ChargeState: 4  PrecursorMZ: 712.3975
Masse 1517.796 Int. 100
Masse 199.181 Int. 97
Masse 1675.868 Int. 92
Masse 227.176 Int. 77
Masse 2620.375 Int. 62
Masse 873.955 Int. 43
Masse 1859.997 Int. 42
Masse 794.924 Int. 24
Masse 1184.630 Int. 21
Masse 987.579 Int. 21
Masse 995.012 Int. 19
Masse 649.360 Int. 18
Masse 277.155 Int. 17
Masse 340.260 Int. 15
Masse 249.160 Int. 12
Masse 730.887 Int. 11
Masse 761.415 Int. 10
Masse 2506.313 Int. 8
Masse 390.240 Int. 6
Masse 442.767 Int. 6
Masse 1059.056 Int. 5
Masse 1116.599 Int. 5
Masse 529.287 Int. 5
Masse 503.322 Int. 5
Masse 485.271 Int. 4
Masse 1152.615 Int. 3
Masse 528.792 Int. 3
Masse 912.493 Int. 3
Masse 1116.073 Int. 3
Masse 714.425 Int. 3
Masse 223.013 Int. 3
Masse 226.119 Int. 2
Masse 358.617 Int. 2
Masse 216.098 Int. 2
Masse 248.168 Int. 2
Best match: LLLYLNKELASAGYIQGDRVHFLGR
Match probability: 99%
Other possibilities: -
Mods: none
Calculated mass: 2845.5603 Da
Error: +0.2 ppm
Share of listed intensity explained: 94%
Cleavages seen: 16 of 24
Species: Nitrososphaera viennensis
Precursor neutral mass: 2845.561 Da
Residues the ladder does not order: G17-D18, R19-R25
Identified fragments:
Masse 1517.796 Int. 100 "y13"
Masse 199.181 Int. 97 "a2"
Masse 1675.868 Int. 92 "y15"
Masse 227.176 Int. 77 "b2"
Masse 2620.375 Int. 62 "y23"
Masse 873.955 Int. 43 "y16(2+)"
Masse 1859.997 Int. 42 "y17"
Masse 794.924 Int. 24 "y14(2+)"
Masse 1184.630 Int. 21 "y10"
Masse 987.579 Int. 21 "b8"
Masse 995.012 Int. 19 "y18(2+)"
Masse 649.360 Int. 18 "y11(2+)"
Masse 277.155 Int. 17 "LY internal"
Masse 340.260 Int. 15 "b3"
Masse 249.160 Int. 12 "LY-CO internal"
Masse 730.887 Int. 11 "y12(2+)"
Masse 761.415 Int. 10 "unknown"
Masse 2506.313 Int. 8 "unknown"
Masse 390.240 Int. 6 "LLY internal"
Masse 442.767 Int. 6 "y7(2+)"
Masse 1059.056 Int. 5 "y19(2+)"
Masse 1116.599 Int. 5 "unknown"
Masse 529.287 Int. 5 "unknown"
Masse 503.322 Int. 5 "b4"
Masse 485.271 Int. 4 "LNKE internal"
Masse 1152.615 Int. 3 "unknown"
Masse 528.792 Int. 3 "y9(2+)"
Masse 912.493 Int. 3 "unknown"
Masse 1116.073 Int. 3 "y20(2+)"
Masse 714.425 Int. 3 "unknown"
Masse 223.013 Int. 3 "unknown"
Masse 226.119 Int. 2 "unknown"
Masse 358.617 Int. 2 "unknown"
Masse 216.098 Int. 2 "SAG internal"
Masse 248.168 Int. 2 "unknown"

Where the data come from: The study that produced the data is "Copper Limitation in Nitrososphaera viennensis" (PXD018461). This one is from Nitrososphaera viennensis EN76. Experimental condition: strain: EN76; material: cells; treatment: copper limitation (TETA chelator); time: 13 days; extract: TRIzol protein extract. Protease for the digest: trypsin. The peptides were measured on Q Exactive Plus. Peaks come from MaxQuant's processed lists, in which most multiply charged fragments are given as 1+.